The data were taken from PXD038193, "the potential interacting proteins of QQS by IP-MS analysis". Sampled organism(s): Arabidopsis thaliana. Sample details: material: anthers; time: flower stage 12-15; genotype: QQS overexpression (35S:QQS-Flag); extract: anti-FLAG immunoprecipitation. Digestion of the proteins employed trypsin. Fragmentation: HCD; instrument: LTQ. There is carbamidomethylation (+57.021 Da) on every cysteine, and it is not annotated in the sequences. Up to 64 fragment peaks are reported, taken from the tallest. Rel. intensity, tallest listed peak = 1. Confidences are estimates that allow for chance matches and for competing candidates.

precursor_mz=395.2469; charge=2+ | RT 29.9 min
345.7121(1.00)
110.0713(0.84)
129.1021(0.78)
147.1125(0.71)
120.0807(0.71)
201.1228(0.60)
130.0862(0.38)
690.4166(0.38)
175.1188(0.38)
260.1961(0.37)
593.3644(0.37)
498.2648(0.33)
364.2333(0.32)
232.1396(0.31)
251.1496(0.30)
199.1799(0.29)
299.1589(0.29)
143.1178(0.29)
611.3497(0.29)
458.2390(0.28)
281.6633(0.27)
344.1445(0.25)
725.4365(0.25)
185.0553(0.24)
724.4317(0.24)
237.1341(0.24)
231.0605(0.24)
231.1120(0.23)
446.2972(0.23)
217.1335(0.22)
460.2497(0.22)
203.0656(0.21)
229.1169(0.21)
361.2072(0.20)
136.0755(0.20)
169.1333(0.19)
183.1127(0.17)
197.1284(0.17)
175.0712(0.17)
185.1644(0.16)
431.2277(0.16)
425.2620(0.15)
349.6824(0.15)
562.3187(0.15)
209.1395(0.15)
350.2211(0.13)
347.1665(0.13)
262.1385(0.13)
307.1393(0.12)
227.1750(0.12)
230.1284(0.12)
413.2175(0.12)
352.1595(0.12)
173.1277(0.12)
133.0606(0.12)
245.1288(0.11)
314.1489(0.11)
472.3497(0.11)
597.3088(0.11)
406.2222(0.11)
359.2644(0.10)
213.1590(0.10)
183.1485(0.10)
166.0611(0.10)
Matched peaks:
345.7121 → y6++
129.1021 → y1-H2O
147.1125 → y1
120.0807 → Imm-F
130.0862 → y1-NH3
690.4166 → y6
260.1961 → y2
593.3644 → y5
446.2972 → y4
169.1333 → a2
197.1284 → b2
431.2277 → b4
413.2175 → b4-H2O
359.2644 → y3
Suggested sequence: VPFSVLK
Confidence: secure
Molecular formula: C39H64N8O9
Theoretical neutral mass: 788.4796 Da
Precursor error: -0.5 ppm
Bond coverage: 6 of 6
Stretches of unproven order: none
Another precursor seems to contribute: IDDIIIHVDK (3+, m/z 394.22): b2 229.1169, y2 262.1385, b3 344.1445, y3 361.2072, y4 498.2648, y5 611.3497, y6 724.4317